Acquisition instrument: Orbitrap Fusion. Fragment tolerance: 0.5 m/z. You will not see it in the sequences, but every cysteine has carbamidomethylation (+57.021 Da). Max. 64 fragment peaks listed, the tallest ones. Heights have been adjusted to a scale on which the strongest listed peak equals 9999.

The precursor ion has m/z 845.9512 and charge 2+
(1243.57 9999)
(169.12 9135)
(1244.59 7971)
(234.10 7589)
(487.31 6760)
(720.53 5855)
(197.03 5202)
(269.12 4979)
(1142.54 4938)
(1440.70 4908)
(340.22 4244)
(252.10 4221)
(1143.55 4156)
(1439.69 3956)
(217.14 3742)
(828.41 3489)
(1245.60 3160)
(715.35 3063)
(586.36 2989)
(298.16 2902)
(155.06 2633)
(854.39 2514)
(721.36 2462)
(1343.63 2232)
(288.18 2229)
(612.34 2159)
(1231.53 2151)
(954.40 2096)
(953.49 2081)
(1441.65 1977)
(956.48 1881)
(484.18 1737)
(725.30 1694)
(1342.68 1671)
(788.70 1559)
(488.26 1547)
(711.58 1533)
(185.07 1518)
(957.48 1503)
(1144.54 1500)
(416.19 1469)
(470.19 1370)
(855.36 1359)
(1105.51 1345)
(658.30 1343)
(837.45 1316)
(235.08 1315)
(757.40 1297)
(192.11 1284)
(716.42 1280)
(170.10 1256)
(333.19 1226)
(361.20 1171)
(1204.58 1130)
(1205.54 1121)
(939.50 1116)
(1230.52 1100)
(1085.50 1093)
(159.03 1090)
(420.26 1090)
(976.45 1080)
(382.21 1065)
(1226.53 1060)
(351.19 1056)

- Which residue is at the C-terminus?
  K = lysine.

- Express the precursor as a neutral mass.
  Neutral mass: 1689.888 Da; formula: (m/z − 1.00728) × 2.

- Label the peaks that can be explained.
  155.06 [y1 +K[Label:13C(6)15N(2)]]; 269.12 [y2 +N]; 340.22 [y3 +A]; 487.31 [y4 +F]; 586.36 [y5 +V]; 715.35 [y6 +E]; 828.41 [y7 +I]; 956.48 [y8 +Q]; 1085.50 [y9 +E]; 1142.54 [y10 +G]; 1243.57 [y11 +T]; 1342.68 [y12 +V]; 1439.69 [y13 +P]; 720.53 [y13++]; 252.10 [b2 +DK[Label:13C(6)15N(2)]]; 976.45 [b9]; 1105.51 [b10 +E]; 1204.58 [b11 +V]; 470.19 [y4-NH3]; 939.50 [y8-NH3]; 1226.53 [y11-NH3]; 234.10 [b2-H2O]; 420.26 [a4]; 488.26 [y4 isotope]; 716.42 [y6 isotope]; 1143.55 [y10 isotope]; 1244.59 [y11 isotope]

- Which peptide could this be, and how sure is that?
  1. DK[Label:13C(6)15N(2)]PVTGEQIEVFANK[Label:13C(6)15N(2)], high, 99%

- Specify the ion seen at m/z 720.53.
  The annotation at m/z 720.53 is y13++, which stands for the last 13 residues (PVTGEQIEVFANK), charge 2+.

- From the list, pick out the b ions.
  b2, b9, b10 and b11.

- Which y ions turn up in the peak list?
  y1, y2, y3, y4, y5, y6, y7, y8, y9, y10, y11, y12 and y13.

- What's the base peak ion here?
  The m/z 1243.57 peak is y11, meaning the last 11 residues (TGEQIEVFANK), charge 1+.